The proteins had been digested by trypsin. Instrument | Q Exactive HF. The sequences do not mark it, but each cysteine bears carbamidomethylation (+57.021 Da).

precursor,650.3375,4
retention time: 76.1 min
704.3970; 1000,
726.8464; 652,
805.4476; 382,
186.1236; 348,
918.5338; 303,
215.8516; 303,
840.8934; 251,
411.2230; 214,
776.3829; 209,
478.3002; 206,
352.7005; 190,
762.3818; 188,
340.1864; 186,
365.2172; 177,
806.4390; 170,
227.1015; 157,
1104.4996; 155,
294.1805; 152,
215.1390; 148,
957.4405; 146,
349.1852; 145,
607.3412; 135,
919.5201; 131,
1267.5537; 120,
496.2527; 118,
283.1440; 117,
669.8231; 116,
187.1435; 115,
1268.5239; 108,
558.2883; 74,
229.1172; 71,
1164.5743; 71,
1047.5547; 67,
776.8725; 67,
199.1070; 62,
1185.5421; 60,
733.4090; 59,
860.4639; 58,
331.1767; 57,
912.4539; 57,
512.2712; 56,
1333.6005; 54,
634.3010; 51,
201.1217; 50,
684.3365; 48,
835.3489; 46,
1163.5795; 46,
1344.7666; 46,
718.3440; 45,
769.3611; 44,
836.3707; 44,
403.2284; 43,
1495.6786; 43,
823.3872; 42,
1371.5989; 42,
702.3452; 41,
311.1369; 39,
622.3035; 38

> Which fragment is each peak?
294.1805 -> y2; 365.2172 -> y3; 478.3002 -> y4; 607.3412 -> y5; 704.3970 -> y6; 352.7005 -> y6++; 805.4476 -> y7; 403.2284 -> y7++; 918.5338 -> y8; 1047.5547 -> y9; 186.1236 -> b2; 349.1852 -> b3; 496.2527 -> b4; 769.3611 -> b7; 634.3010 -> b12++; 669.8231 -> b13++; 726.8464 -> b14++; 776.3829 -> b15++; 840.8934 -> b16++; 331.1767 -> b3-H2O; 187.1435 -> int LT-CO; 199.1070 -> int TP; 201.1217 -> int VE-CO; 215.1390 -> int LT; 227.1015 -> int PE; 229.1172 -> int VE; 283.1440 -> int YF-CO; 311.1369 -> int YF; 340.1864 -> int PEL; 411.2230 -> int PELA; 558.2883 -> int PELAF

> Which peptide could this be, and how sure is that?
1) GKYFGTDGVRGEANVELTPELAFK (confidence 99%)

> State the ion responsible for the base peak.
The peak at m/z 704.3970 belongs to y6, i.e. the last 6 residues (PELAFK), charge 1+.

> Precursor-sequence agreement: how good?
The computed m/z is 650.3354; the error is therefore +3.2 ppm.

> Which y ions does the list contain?
y2, y3, y4, y5, y6, y7, y8 and y9.